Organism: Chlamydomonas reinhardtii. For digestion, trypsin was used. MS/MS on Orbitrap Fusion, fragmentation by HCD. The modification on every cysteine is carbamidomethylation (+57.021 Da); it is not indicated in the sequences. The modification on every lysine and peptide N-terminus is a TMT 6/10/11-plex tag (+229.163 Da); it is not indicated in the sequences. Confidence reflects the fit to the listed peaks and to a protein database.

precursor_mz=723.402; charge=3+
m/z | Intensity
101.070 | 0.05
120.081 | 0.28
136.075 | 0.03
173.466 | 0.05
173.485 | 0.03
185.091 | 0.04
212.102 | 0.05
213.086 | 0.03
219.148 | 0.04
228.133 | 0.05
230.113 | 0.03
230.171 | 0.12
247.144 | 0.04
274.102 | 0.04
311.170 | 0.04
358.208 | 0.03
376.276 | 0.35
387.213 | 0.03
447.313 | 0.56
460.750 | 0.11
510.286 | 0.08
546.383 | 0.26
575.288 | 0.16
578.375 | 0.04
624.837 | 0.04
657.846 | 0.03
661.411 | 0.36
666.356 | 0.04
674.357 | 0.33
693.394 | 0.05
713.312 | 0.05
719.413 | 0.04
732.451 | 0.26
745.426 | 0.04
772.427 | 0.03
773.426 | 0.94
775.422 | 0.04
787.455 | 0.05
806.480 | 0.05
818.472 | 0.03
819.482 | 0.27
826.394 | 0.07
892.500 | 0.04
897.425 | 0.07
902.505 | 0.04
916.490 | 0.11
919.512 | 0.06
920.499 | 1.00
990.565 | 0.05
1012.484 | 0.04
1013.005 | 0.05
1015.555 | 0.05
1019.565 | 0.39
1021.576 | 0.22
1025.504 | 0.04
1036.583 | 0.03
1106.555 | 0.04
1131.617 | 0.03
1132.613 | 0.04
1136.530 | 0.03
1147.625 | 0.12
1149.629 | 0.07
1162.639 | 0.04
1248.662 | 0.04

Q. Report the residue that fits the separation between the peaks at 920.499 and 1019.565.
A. The step is 99.066; valine (V) has residue mass 99.068 and matches it.

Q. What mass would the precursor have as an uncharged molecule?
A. That works out to 2167.184 Da: (m/z − 1.00728) × 3.

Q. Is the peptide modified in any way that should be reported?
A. The answer is no.

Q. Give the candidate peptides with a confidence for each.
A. TEDVVFVQTTSADVAK
Posterior probability: 0.99

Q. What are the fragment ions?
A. 920.50 -> b6, 773.43 -> b5, 447.31 -> y2, 1019.57 -> b7, 661.41 -> y4, 376.28 -> y1, 674.36 -> b4, 120.08 -> immonium F, 819.48 -> y6, 546.38 -> y3, 732.45 -> y5, 1021.58 -> y8, 575.29 -> b3, 230.17 -> tag ion, 1147.63 -> b8, 1149.63 -> y9, 212.10 -> internal-QT-H2O, 228.13 -> internal-VQ, 101.07 -> immonium Q, 1132.61 -> y9-NH3, 892.50 -> a6, 219.15 -> internal-VF-CO, 247.14 -> internal-VF, 274.10 -> internal-SAD, 1248.66 -> b9, 1131.62 -> y9-H2O, 230.11 -> internal-QT

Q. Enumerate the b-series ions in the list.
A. b3, b4, b5, b6, b7, b8 and b9.